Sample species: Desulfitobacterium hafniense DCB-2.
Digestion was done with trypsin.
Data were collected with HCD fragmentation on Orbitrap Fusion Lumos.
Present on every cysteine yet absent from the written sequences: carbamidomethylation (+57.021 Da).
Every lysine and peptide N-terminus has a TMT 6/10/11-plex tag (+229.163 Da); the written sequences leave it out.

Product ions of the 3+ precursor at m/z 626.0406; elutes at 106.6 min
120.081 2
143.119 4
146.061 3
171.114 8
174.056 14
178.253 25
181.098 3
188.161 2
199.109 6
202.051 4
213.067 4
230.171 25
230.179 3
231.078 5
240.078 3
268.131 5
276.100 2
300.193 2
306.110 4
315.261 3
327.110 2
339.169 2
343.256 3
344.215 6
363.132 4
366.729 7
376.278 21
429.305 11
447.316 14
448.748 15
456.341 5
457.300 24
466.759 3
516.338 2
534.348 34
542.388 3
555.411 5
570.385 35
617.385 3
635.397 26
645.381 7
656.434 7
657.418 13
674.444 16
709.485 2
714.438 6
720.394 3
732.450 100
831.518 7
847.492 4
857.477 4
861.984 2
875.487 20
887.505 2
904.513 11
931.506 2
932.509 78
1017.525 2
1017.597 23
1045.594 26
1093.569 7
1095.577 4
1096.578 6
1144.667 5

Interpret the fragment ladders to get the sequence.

The precursor at m/z 626.0406 with charge 3+ has a neutral mass of 1875.100 Da.

Reading from the C-terminal end, the y series starts at water plus a proton (19.018):
y1 376.278: +357.260 = K(+229.16)
y2 447.316: +71.038 = A
y3 534.348: +87.032 = S
y4 635.397: +101.049 = T
y5 732.450: +97.053 = P
y6 831.518: +99.068 = V
End of the y ladder to MH+: 1044.59 = a gap, left open

The b ions, taken from the N-terminus, build up from a proton (1.007):
b? 344.215: +343.208 = perhaps N, or G + G, after taking off the terminal +229.16
b? 457.300: +113.085 = L/I
b? 570.385: +113.085 = L/I
b? 657.418: +87.033 = S
b? 875.487: +218.069 = a gap that may be A + M(+15.99), or M + S (this step gives no order)
b? 932.509: +57.022 = G
b? 1045.594: +113.085 = L/I
b? 1144.667: +99.073 = V

From these steps alone: (343.208 Da)LLS(218.069 Da)GLVPTSAK. L stands for leucine or isoleucine, which have the same mass.

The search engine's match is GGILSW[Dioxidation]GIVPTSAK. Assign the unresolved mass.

[TMT6plex]-GG weighs 343.206, for the gap of 343.208.
W[Dioxidation] weighs 218.069, for the gap of 218.069.
Peptide mass: 1875.087 Da (calculated).

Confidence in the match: 90%
Matched peaks: y1+ 376.28, y2+ 447.32, y3+ 534.35, y4+ 635.40, y5+ 732.45, y5++ 366.73, y6+ 831.52, b2+ 344.22, b3+ 457.30, b4+ 570.39, b5+ 657.42, b6+ 875.49, b7+ 932.51, b8+ 1045.59, b9+ 1144.67, y3-H2O+ 516.34, y4-H2O+ 617.39, y5-H2O+ 714.44, b6-H2O+ 857.48, a3+ 429.31, a4+ 542.39, a6+ 847.49, a7+ 904.51, a8+ 1017.60, int. GI-CO 143.12, int. GI 171.11, int. PT-H2O 181.10, int. PT 199.11, int. W[Dioxidation]G 276.10, int. SW[Dioxidation] 306.11, int. SW[Dioxidation]G 363.13, whole tag 230.17